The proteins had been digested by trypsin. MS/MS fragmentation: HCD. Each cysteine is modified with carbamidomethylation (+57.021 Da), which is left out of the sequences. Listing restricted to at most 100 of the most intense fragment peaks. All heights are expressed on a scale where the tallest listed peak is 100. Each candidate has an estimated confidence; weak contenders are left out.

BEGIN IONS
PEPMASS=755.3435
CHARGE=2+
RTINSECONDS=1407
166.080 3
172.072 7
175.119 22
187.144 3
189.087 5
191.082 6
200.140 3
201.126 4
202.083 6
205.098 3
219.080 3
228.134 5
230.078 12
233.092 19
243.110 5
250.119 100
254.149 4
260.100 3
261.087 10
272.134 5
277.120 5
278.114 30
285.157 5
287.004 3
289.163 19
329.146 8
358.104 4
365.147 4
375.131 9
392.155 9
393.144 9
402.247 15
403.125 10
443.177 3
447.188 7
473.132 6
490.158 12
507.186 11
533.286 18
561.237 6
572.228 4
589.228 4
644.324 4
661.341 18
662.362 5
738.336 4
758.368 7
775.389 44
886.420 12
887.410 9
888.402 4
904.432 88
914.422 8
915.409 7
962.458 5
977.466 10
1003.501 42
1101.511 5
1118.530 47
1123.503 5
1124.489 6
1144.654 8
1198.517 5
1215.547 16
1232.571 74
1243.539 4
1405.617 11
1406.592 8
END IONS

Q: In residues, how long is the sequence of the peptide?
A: Peptide length = 12 residues.

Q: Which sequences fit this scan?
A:
#1 NYNDVENQMLNR (99%)

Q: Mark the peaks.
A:
- 250.119: a(2)+
- 904.432: y(7)+
- 1232.571: y(10)+
- 1118.530: y(9)+
- 775.389: y(6)+
- 1003.501: y(8)+
- 278.114: b(2)+
- 175.119: y(1)+
- 289.163: y(2)+
- 533.286: y(4)+
- 661.341: y(5)+
- 1215.547: y(10)-NH3+
- 402.247: y(3)+
- 886.420: y(7)-H2O+
- 230.078: int(ND)
- 490.158: b(4)-NH3+
- 507.186: b(4)+
- 261.087: b(2)-NH3+
- 393.144: int(YND)
- 887.410: y(7)-NH3+
- 392.155: b(3)+
- 375.131: b(3)-NH3+
- 329.146: int(NDV)
- 758.368: y(6)-NH3+
- 202.083: int(ND-CO)
- 272.134: y(2)-NH3+
- 243.110: int(NQ)
- 228.134: int(LN)
- 1101.511: y(9)-NH3+
- 589.228: b(5)-NH3+
- 644.324: y(5)-NH3+
- 260.100: b(2)-H2O+
- 200.140: int(LN-CO)